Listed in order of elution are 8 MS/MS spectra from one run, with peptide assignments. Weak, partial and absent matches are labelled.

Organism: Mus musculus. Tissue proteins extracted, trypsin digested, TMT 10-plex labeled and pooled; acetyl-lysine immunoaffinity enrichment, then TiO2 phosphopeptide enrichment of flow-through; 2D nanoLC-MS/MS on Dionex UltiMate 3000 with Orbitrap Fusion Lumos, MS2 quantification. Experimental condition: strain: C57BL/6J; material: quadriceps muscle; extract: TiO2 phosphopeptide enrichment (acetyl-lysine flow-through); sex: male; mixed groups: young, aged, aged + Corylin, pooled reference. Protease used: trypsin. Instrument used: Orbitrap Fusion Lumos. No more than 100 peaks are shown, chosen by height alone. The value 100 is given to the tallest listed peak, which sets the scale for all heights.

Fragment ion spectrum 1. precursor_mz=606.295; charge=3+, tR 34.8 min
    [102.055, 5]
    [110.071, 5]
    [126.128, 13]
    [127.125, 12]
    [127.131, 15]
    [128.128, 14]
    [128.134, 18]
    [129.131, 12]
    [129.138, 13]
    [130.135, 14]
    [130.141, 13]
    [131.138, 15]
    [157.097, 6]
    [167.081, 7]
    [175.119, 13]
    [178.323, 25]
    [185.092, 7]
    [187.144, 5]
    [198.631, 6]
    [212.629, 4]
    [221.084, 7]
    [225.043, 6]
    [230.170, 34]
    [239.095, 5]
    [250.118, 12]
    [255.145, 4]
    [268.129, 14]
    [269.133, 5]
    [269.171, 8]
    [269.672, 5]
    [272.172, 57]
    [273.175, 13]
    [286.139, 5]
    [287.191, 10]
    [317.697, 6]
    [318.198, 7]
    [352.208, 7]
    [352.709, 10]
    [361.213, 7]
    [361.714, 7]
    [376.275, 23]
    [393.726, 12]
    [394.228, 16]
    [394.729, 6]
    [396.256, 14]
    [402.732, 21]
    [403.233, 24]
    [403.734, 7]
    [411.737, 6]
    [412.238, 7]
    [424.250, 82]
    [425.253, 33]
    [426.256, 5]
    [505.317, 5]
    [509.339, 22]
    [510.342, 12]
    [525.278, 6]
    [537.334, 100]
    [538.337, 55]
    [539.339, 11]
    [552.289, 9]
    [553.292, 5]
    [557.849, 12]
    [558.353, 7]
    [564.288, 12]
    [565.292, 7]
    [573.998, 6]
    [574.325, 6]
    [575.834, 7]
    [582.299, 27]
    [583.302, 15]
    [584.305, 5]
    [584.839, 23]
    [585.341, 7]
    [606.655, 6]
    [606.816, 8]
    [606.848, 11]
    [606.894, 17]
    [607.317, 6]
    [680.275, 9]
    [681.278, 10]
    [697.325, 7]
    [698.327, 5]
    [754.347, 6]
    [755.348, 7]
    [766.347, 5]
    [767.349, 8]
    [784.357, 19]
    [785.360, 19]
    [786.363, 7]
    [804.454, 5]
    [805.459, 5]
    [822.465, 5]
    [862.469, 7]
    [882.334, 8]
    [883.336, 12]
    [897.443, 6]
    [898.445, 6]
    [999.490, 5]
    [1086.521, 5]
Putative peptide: (+229.16)-GHLPSTLSDGPSS(+79.97)PR, probability 95%
Molecular formula: C71[13C]4H123N21[15N]O28P
Cleavages seen: 10 of 14
From protein: Cdc42-interacting protein 4 (Trip10, Q8CJ53)
Peaks accounted for: y1 +R (175.119), y2 +P (272.172), y6 (680.275), y8 +SD (882.334), y13²⁺ (697.325), b1 +(+229.16)-G (287.191), b2 +H (424.250), b2²⁺ (212.629), b3 +L (537.334), b3²⁺ (269.171), b4²⁺ +P (317.697), b5²⁺ +S (361.213), b6 +T (822.465), b6²⁺ (411.737), y2-NH3 (255.145), y5-H3PO4 (525.278), y6-H3PO4 (582.299), y8-H3PO4 (784.357), y9-H3PO4 (897.443), b5-H2O²⁺ (352.208), b6-H2O (804.454), b6-H2O²⁺ (402.732), a2 (396.256), a3 (509.339), int. PS-CO (157.097), int. PS-H2O (167.081), int. PS (185.092), int. PST-H2O (268.129), int. PST (286.139), imm H (110.071), cleaved tag (230.170), reporter ion (126.128), reporter ion (127.125), reporter ion (127.131), reporter ion (128.128), reporter ion (128.134), reporter ion (129.131), reporter ion (129.138), reporter ion (130.135), reporter ion (130.141), reporter ion (131.138), int. PST-H2O+i (269.133), b3²⁺+i (269.672), y2+i (273.175), b2+i (425.253), b2+2i (426.256), a3+i (510.342), b3+i (538.337), b3+2i (539.339), y6-H3PO4+i (583.302), y6-H3PO4+2i (584.305), y9-H3PO4+i (898.445)

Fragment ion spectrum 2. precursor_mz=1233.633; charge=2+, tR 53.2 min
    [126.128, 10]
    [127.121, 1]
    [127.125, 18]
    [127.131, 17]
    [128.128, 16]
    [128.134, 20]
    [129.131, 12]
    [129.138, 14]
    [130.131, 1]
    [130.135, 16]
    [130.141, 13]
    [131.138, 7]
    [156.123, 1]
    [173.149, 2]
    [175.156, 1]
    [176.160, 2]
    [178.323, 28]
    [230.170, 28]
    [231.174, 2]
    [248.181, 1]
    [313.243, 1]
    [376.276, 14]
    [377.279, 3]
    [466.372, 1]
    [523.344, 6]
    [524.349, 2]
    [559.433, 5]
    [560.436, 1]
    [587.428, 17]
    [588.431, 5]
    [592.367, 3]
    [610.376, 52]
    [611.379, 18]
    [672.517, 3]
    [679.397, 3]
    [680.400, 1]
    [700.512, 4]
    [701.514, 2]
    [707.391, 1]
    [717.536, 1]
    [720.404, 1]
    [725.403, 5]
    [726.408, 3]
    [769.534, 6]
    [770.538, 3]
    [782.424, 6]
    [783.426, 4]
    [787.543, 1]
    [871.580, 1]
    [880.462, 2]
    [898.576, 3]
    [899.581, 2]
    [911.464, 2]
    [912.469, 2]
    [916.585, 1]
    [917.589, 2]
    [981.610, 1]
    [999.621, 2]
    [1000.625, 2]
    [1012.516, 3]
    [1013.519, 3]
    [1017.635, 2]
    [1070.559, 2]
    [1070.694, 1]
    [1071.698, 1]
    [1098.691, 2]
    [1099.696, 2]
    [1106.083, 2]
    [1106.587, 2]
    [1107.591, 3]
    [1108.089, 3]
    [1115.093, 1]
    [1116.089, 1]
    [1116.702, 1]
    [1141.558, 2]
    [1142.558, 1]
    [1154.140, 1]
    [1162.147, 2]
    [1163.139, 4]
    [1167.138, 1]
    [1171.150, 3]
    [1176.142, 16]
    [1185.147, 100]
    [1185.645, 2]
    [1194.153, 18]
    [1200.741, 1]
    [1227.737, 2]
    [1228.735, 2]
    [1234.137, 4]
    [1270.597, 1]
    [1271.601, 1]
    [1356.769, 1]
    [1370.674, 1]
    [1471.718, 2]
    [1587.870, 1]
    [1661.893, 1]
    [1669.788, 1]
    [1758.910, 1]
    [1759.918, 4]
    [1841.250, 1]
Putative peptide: (+229.16)-K(+229.16)LSETVEET(+79.97)EGN(+0.98)SFK(+229.16), probability 90%
Molecular formula: C96[13C]12H176N20[15N]3O39P
Cleavages seen: 12 of 14
From protein: Titin (Ttn, A2ASS6)
Peaks accounted for: y1 +K(+229.16) (376.276), y2 +F (523.344), y3 +S (610.376), y4 +N(+0.98) (725.403), y5 +G (782.424), y6 +E (911.464), b1 +(+229.16)-K(+229.16) (587.428), b2 +L (700.512), b3 +S (787.543), b4 +E (916.585), b5 +T (1017.635), b6 +V (1116.702), y3-H2O (592.367), y4-H2O (707.391), b3-H2O (769.534), b4-H2O (898.576), b5-H2O (999.621), b6-H2O (1098.691), b7-H2O (1227.737), b8-H2O (1356.769), b12-H3PO4 (1758.910), a1 (559.433), a2 (672.517), cleaved tag (230.170), reporter ion (126.128), reporter ion (127.121), reporter ion (127.125), reporter ion (127.131), reporter ion (128.128), reporter ion (128.134), reporter ion (129.131), reporter ion (129.138), reporter ion (130.131), reporter ion (130.135), reporter ion (130.141), reporter ion (131.138), cleaved tag+i (231.174), y1+i (377.279), y2+i (524.349), a1+i (560.436), b1+i (588.431), y3+i (611.379), b2+i (701.514), y4+i (726.408), b3-H2O+i (770.538), y5+i (783.426), b4-H2O+i (899.581), y6+i (912.469), b5-H2O+i (1000.625), b6-H2O+i (1099.696), b7-H2O+i (1228.735)

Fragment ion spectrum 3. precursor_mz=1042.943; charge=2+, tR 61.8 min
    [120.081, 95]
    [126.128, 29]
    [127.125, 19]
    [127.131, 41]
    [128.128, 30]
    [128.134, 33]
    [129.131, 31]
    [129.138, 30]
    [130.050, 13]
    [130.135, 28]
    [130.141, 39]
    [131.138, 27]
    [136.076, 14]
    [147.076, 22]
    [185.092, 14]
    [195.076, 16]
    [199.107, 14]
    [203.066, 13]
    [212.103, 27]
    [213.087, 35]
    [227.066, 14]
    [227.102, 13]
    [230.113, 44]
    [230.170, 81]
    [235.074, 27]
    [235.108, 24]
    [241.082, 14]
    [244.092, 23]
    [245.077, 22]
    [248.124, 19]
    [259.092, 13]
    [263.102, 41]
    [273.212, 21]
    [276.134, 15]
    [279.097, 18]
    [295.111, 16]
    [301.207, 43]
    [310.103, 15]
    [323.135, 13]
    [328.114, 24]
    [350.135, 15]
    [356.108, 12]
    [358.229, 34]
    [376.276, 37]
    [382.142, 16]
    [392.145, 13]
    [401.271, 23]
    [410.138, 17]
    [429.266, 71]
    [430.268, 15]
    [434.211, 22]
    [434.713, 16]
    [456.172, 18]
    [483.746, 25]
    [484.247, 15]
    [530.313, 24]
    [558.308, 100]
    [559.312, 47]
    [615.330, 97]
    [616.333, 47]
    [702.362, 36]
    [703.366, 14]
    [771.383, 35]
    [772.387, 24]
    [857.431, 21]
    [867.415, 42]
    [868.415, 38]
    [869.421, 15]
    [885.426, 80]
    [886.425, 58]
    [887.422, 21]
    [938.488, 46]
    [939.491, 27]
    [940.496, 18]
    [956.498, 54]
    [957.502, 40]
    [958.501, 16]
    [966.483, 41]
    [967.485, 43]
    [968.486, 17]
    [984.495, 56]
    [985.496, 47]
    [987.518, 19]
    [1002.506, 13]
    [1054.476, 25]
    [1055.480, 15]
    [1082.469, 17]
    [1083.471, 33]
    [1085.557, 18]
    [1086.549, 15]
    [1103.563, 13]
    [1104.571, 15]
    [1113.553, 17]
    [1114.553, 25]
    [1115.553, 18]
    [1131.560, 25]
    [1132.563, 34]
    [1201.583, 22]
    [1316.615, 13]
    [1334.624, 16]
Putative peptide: (+229.16)-AGAEGSS(+79.97)NVFSMFDQTQ, probability 95%
Molecular formula: C82[13C]4H131N21[15N]O34PS
Cleavages seen: 9 of 16
From protein: Myosin regulatory light chain 11 (Myl11, P97457)
Peaks accounted for: y1 +Q (147.076), y2 +T (248.124), b1 +(+229.16)-A (301.207), b2 +G (358.229), b3 +A (429.266), b4 +E (558.308), b5 +G (615.330), b6 +S (702.362), b9 +S(+79.97)NV (1082.469), y2-H2O (230.113), b7-H3PO4 (771.383), b8-H3PO4 (885.426), b9-H3PO4 (984.495), b10-H3PO4 (1131.560), a1 (273.212), a3 (401.271), a4 (530.313), a9 (1054.476), imm F (120.081), cleaved tag (230.170), reporter ion (126.128), reporter ion (127.125), reporter ion (127.131), reporter ion (128.128), reporter ion (128.134), reporter ion (129.131), reporter ion (129.138), reporter ion (130.135), reporter ion (130.141), reporter ion (131.138), b3+i (430.268), b4+i (559.312), b5+i (616.333), b6+i (703.366), b7-H3PO4+i (772.387), b8-H3PO4+i (886.425), b8-H3PO4+2i (887.422), b9-H3PO4+i (985.496), a9+i (1055.480), b10-H3PO4+i (1132.563)

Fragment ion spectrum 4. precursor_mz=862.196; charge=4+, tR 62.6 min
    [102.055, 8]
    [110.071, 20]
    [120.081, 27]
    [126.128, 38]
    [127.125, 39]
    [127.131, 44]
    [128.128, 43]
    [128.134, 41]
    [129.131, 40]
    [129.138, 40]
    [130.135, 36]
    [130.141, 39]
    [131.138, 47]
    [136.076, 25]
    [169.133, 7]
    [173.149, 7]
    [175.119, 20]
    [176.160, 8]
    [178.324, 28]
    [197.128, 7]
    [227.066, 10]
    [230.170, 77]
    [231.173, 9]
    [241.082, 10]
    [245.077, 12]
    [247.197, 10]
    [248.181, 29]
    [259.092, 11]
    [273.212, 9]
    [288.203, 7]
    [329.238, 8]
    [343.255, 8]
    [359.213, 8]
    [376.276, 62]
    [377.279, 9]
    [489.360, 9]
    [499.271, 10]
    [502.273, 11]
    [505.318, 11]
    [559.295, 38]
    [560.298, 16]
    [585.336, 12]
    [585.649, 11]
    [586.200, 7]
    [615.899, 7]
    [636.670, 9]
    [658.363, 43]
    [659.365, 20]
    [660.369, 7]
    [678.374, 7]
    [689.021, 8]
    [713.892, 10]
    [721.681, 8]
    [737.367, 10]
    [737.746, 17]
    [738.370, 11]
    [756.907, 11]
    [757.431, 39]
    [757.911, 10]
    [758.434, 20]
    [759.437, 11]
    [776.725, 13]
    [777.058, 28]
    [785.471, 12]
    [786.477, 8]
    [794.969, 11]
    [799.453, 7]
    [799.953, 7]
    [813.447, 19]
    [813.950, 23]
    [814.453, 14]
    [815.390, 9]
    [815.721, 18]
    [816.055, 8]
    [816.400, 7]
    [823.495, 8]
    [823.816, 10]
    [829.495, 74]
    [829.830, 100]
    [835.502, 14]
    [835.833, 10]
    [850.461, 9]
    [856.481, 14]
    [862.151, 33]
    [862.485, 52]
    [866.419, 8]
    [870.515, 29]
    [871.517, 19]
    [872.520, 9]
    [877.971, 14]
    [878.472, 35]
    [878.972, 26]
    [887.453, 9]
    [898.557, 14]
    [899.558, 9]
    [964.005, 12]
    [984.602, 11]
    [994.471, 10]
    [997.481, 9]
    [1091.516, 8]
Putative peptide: (+229.16)-EHGESLDK(+229.16)ASIESTSSY(+79.97)TLLVVGNVNR with an M+2 precursor, probability 90%
Molecular formula: C139[13C]8H242N37[15N]2O53P
Cleavages seen: 11 of 26
From protein: Titin (Ttn, A2ASS6)
Peaks accounted for: y1 +R (175.119), y4 +NVN (502.273), y5 +G (559.295), y6 +V (658.363), y7 +V (757.431), y8 +L (870.515), b1 +(+229.16)-E (359.213), b7 (997.481), b10²⁺ +K(+229.16)AS (756.907), b11²⁺ +I (813.447), b12²⁺ +E (877.971), b12³⁺ (585.649), imm E (102.055), imm H (110.071), imm Y (136.076), cleaved tag (230.170), reporter ion (126.128), reporter ion (127.125), reporter ion (127.131), reporter ion (128.128), reporter ion (128.134), reporter ion (129.131), reporter ion (129.138), reporter ion (130.135), reporter ion (130.141), reporter ion (131.138), cleaved tag+i (231.173), y5+i (560.298), y6+i (659.365), y6+2i (660.369), y7+i (758.434), y7+2i (759.437), b11²⁺+i (813.950), b11²⁺+2i (814.453), y8+i (871.517), y8+2i (872.520), b12²⁺+i (878.472), b12²⁺+2i (878.972)

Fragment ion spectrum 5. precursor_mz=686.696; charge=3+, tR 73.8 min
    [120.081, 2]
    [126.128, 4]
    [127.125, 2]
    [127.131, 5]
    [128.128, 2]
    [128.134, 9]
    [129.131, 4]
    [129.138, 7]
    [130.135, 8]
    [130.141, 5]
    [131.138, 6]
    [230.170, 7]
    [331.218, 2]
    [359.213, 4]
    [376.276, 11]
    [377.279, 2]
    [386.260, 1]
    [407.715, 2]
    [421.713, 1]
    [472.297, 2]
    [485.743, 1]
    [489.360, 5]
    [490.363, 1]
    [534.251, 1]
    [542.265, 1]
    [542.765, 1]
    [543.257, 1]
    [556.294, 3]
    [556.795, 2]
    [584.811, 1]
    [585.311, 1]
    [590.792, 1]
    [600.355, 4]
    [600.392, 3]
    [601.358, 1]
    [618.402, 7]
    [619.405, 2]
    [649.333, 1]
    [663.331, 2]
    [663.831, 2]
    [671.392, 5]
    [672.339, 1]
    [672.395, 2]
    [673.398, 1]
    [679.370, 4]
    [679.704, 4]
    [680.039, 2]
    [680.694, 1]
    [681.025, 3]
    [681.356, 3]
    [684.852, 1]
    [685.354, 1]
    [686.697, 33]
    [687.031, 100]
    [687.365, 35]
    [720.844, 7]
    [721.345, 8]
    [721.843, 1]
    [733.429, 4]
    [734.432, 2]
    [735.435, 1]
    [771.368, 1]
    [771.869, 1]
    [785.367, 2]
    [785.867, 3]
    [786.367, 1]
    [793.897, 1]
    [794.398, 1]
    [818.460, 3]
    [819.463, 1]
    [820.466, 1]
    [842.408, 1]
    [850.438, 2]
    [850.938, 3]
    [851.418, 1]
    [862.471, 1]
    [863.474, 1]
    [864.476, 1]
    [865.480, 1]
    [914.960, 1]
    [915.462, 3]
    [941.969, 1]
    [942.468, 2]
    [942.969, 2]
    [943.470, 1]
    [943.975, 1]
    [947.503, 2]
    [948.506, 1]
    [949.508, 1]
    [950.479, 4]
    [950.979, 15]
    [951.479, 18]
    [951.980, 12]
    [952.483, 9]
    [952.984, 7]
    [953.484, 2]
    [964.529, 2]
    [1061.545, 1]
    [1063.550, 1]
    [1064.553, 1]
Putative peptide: unidentified

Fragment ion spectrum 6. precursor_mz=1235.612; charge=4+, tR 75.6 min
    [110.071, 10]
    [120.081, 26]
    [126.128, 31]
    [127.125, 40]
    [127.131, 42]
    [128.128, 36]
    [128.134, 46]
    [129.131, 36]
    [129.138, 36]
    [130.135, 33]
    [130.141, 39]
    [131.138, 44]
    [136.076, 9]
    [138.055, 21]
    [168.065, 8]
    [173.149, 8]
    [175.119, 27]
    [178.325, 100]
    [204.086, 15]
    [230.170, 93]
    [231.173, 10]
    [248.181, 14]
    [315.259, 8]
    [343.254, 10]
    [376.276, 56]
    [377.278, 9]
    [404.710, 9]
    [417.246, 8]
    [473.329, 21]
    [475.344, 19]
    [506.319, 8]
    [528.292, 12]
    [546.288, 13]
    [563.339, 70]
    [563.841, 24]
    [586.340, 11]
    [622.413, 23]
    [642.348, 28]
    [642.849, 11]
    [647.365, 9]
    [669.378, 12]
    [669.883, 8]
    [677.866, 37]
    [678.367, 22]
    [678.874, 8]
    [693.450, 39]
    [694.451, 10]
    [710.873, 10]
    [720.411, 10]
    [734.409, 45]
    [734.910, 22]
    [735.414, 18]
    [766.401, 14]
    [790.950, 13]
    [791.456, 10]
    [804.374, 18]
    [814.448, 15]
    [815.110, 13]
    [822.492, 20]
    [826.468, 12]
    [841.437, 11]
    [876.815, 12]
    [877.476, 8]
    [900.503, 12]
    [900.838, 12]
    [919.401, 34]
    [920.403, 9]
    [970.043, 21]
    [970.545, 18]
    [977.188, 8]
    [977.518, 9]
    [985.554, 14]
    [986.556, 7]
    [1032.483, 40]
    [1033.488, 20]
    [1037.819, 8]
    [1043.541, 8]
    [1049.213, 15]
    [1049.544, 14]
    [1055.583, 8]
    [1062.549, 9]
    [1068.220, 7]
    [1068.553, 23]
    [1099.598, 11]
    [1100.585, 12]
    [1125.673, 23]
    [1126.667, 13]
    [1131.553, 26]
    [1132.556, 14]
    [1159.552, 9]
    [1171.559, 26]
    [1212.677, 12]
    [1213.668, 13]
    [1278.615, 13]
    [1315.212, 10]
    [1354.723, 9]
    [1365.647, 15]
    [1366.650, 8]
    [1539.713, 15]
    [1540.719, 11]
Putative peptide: (+229.16)-LYFK(+229.16)N(+0.98)PDK(+229.16)EDLGT(+79.97)YSVSVSDTDGVSSSFVLDEEELER with an M+1 precursor, probability 90%
Molecular formula: C206[13C]12H337N45[15N]3O79P
Cleavages seen: 15 of 36
From protein: Myomesin 2 (Myom2, Q14BI5)
Peaks accounted for: y1 +R (175.119), y3 +LE (417.246), y4 +E (546.288), y6 +EE (804.374), y7 +D (919.401), y8 +L (1032.483), y9 +V (1131.553), y10 +F (1278.615), y11 +S (1365.647), y13 +SS (1539.713), b1 +(+229.16)-L (343.254), b2 +Y (506.319), b5 +FK(+229.16)N(+0.98) (1125.673), b5²⁺ (563.339), b7²⁺ +PD (669.378), b10²⁺ +K(+229.16)ED (970.043), a1 (315.259), imm F (120.081), imm Y (136.076), cleaved tag (230.170), reporter ion (126.128), reporter ion (127.125), reporter ion (127.131), reporter ion (128.128), reporter ion (128.134), reporter ion (129.131), reporter ion (129.138), reporter ion (130.135), reporter ion (130.141), reporter ion (131.138), cleaved tag+i (231.173), b5²⁺+i (563.841), b7²⁺+i (669.883), y7+i (920.403), b10²⁺+i (970.545), y8+i (1033.488), b5+i (1126.667), y9+i (1132.556), y11+i (1366.650), y13+i (1540.719)

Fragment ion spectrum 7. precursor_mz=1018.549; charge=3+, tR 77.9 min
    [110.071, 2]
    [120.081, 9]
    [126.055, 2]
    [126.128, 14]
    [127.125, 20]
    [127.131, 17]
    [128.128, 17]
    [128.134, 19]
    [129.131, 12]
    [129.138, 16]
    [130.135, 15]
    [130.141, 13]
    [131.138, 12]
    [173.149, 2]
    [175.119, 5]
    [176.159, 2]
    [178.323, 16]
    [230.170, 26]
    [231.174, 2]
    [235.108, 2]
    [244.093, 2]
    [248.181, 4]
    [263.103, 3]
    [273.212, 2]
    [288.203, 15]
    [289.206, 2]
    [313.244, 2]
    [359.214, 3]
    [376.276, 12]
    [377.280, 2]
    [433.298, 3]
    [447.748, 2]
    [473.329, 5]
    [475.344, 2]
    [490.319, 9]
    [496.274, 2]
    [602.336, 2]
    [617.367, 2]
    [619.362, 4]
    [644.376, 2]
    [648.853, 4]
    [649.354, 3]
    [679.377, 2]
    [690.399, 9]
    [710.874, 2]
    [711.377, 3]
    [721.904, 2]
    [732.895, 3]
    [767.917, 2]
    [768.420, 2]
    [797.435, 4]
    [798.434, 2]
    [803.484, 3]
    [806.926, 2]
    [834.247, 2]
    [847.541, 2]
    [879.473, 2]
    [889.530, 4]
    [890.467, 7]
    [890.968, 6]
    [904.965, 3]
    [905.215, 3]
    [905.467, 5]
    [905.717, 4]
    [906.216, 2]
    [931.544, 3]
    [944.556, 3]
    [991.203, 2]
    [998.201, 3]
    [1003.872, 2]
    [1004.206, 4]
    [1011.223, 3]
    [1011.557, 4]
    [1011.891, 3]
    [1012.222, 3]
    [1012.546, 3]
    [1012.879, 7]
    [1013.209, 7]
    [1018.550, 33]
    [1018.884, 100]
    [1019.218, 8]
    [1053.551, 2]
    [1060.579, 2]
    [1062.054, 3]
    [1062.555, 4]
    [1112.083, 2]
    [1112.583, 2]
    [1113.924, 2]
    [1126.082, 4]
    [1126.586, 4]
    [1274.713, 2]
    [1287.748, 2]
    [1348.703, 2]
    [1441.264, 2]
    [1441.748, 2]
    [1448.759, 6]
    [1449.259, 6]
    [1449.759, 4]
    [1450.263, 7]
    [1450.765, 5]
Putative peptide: (+229.16)-ENK(+229.16)NLQQEISDLTEQIAEGGK(+229.16) and a sodium ion in place of a proton (+21.982 Da), position not fixed by the fragments, probability 90%
Peaks accounted for: y1 +K(+229.16) (376.276), y2 +G (433.298), y3 +G (490.319), y4 +E (619.362), y5 +A (690.399), y6 +I (803.484), y7 +Q (931.544), y8 +E (1060.579), y10 +LT (1274.713), b1 +(+229.16)-E (359.214), b4 +NK(+229.16)N (944.556), b8²⁺ (732.895), b11²⁺ +ISD (890.467), b14²⁺ +LTE (1062.054), b15²⁺ +Q (1126.082), y4-NH3 (602.336), prec-NH3³⁺ (1012.879), prec³⁺ (1018.550), int. EGG (244.093), cleaved tag (230.170), reporter ion (126.128), reporter ion (127.125), reporter ion (127.131), reporter ion (128.128), reporter ion (128.134), reporter ion (129.131), reporter ion (129.138), reporter ion (130.135), reporter ion (130.141), reporter ion (131.138), cleaved tag+i (231.174), y1+i (377.280), b11²⁺+i (890.968), prec-NH3³⁺+i (1013.209), prec³⁺+i (1018.884), prec³⁺+2i (1019.218), b14²⁺+i (1062.555), b15²⁺+i (1126.586)

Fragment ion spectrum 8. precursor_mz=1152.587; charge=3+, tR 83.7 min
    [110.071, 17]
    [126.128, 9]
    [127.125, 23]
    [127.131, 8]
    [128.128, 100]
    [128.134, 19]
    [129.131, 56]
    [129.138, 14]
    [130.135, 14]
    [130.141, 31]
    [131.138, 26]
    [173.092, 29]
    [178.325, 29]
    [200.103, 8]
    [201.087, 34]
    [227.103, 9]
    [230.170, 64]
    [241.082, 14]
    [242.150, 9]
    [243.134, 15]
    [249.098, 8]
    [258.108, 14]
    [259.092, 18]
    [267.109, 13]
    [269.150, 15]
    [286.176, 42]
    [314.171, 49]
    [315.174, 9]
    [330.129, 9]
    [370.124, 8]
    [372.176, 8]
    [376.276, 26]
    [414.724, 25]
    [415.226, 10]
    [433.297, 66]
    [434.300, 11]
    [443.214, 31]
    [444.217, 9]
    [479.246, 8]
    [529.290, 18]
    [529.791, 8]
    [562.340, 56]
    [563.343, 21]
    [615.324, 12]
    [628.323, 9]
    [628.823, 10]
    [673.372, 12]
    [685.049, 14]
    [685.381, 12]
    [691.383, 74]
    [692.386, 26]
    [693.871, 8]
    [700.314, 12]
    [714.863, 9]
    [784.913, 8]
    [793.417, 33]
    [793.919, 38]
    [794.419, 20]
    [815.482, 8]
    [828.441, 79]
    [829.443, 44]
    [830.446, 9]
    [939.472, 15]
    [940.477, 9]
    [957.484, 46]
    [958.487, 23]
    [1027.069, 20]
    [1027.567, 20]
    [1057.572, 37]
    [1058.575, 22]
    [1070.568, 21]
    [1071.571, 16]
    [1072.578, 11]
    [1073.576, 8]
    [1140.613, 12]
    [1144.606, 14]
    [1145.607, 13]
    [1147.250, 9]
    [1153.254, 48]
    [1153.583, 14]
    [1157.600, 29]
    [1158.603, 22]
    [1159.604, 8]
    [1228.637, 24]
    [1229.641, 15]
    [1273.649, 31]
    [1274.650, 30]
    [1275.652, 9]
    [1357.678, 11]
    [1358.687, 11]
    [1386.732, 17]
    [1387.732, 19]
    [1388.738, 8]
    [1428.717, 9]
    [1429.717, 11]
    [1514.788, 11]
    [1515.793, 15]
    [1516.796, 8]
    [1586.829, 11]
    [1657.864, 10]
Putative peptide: (+229.16)-QIEQEK(+72.02)SELQAALEEAEASLEHEEGK(+229.16), probability 75%; other, probability 25%
Peaks accounted for: y1 +K(+229.16) (376.276), y2 +G (433.297), y3 +E (562.340), y4 +E (691.383), y5 +H (828.441), y5²⁺ (414.724), y6 +E (957.484), y6²⁺ (479.246), y7 +L (1070.568), y8 +S (1157.600), y9 +A (1228.637), y10 +E (1357.678), y11 +A (1428.717), y11²⁺ (714.863), b6 (1057.572), b6²⁺ (529.290), b7 +S (1144.606), b8 +E (1273.649), b9 +L (1386.732), b9²⁺ (693.871), b10 +Q (1514.788), b11²⁺ +A (793.417), y4-H2O (673.372), y6-H2O (939.472), b8-H2O²⁺ (628.323), int. EA-CO (173.092), int. QA (200.103), int. EA (201.087), int. EE-H2O (241.082), int. LQ (242.150), int. IE (243.134), int. EH-H2O (249.098), int. EQ (258.108), int. EE (259.092), int. EH (267.109), int. ALE (314.171), int. EEA (330.129), int. LEE (372.176), int. ALEE (443.214), imm H (110.071), cleaved tag (230.170), reporter ion (126.128), reporter ion (127.125), reporter ion (127.131), reporter ion (128.128), reporter ion (128.134), reporter ion (129.131), reporter ion (129.138), reporter ion (130.135), reporter ion (130.141), reporter ion (131.138), int. ALE+i (315.174), y5²⁺+i (415.226), y2+i (434.300), int. ALEE+i (444.217), b6²⁺+i (529.791), y3+i (563.343), b8-H2O²⁺+i (628.823), y4+i (692.386), b11²⁺+i (793.919), b11²⁺+2i (794.419), y5+i (829.443), y5+2i (830.446), y6-H2O+i (940.477), y6+i (958.487), b6+i (1058.575), y7+i (1071.571), y7+2i (1072.578), y7+3i (1073.576), b7+i (1145.607), y8+i (1158.603), y8+2i (1159.604), y9+i (1229.641), b8+i (1274.650), b8+2i (1275.652), y10+i (1358.687), b9+i (1387.732), b9+2i (1388.738), y11+i (1429.717), b10+i (1515.793), b10+2i (1516.796)